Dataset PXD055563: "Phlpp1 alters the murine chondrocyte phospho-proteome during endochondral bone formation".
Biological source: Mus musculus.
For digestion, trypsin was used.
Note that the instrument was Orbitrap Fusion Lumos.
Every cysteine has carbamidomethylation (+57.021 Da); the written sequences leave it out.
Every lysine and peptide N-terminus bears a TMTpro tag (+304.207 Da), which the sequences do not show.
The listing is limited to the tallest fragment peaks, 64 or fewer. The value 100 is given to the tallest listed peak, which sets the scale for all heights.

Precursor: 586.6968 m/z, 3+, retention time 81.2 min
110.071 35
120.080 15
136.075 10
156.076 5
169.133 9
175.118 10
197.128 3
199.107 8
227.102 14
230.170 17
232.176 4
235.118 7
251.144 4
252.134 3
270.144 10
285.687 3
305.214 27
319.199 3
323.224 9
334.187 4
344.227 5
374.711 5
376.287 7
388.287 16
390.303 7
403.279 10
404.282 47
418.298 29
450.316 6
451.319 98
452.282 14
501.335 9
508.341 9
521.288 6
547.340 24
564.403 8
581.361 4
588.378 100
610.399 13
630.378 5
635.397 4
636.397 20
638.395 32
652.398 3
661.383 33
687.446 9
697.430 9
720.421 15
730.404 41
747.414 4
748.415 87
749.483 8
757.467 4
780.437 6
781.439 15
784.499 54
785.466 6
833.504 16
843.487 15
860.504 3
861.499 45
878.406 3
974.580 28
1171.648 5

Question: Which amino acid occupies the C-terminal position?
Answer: K, that is, lysine.

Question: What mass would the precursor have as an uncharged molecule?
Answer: Evaluating 3 × (m/z − 1.00728) gives 1757.069 Da.

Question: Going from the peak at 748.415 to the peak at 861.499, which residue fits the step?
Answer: The gap amounts to 113.084; the matching residue is leucine or isoleucine (L/I) at residue mass 113.084.

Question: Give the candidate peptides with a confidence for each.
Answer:
- LENSIIPVHK	99%

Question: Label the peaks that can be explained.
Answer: 451.319 is y1; 588.378 is y2; 687.446 is y3; 344.227 is y3²⁺; 784.499 is y4; 418.298 is b1; 547.340 is b2; 661.383 is b3; 748.415 is b4; 861.499 is b5; 974.580 is b6; 730.404 is b4-H2O; 843.487 is b5-H2O; 390.303 is a1; 720.421 is a4; 833.504 is a5; 169.133 is int(PV-CO); 197.128 is int(PV); 334.187 is int(PVH); 110.071 is immonium H; 305.214 is tag ion

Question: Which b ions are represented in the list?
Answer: b1, b2, b3, b4, b5 and b6.